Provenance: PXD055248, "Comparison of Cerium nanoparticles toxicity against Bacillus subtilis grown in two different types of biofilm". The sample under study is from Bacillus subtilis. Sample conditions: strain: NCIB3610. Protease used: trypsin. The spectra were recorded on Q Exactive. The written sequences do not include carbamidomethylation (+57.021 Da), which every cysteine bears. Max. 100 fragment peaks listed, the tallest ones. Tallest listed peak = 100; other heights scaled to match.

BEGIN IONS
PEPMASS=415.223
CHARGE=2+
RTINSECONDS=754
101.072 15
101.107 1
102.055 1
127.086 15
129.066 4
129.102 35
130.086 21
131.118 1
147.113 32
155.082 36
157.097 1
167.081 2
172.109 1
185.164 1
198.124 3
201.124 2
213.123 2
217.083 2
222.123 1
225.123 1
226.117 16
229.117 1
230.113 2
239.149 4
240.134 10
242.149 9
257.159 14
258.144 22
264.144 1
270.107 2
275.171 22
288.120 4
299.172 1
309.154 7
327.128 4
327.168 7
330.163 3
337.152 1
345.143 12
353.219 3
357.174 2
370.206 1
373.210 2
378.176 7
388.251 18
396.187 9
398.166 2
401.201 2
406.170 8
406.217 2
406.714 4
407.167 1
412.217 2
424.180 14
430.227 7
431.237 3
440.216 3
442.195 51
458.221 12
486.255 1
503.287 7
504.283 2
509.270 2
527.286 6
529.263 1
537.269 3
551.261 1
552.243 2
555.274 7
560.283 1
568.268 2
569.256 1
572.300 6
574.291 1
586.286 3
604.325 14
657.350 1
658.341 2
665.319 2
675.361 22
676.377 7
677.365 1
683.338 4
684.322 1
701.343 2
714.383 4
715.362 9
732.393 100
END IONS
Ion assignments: 147.113 = y(1) +K | 275.171 = y(2) +Q | 388.251 = y(3) +I | 503.287 = y(4) +D | 604.325 = y(5) +T | 675.361 = y(6) +A | 732.393 = y(7) +G | 155.082 = b(2) +PG | 226.117 = b(3) +A | 327.168 = b(4) +T | 442.195 = b(5) +D | 555.274 = b(6) +I | 683.338 = b(7) +Q | 129.102 = y(1)-H2O | 130.086 = y(1)-NH3 | 257.159 = y(2)-H2O | 258.144 = y(2)-NH3 | 486.255 = y(4)-NH3 | 657.350 = y(6)-H2O | 658.341 = y(6)-NH3 | 714.383 = y(7)-H2O | 715.362 = y(7)-NH3 | 309.154 = b(4)-H2O | 424.180 = b(5)-H2O | 537.269 = b(6)-H2O | 665.319 = b(7)-H2O | 127.086 = a(2) | 198.124 = a(3) | 299.172 = a(4) | 527.286 = a(6) | 406.217 = precursor-H2O(2+) | 406.714 = precursor-NH3(2+) | 129.066 = int. GA | 201.124 = int. DI-CO | 217.083 = int. TD | 229.117 = int. DI | 230.113 = int. GAT | 242.149 = int. IQ | 270.107 = int. ATD-H2O | 288.120 = int. ATD | 345.143 = int. GATD | 401.201 = int. ATDI | 101.072 = Q immonium | 101.107 = K immonium
Leading candidate: PGATDIQK
Probability: 99%
Other possibilities: none close
PTMs: none
Intensity explained: 81%
Cleavages seen: 7 of 7
From protein: Cell wall-associated protease (wprA, P54423)
Protein positions: 64-71
Neutral mass: 828.431 Da
Residues whose order the peaks leave open: none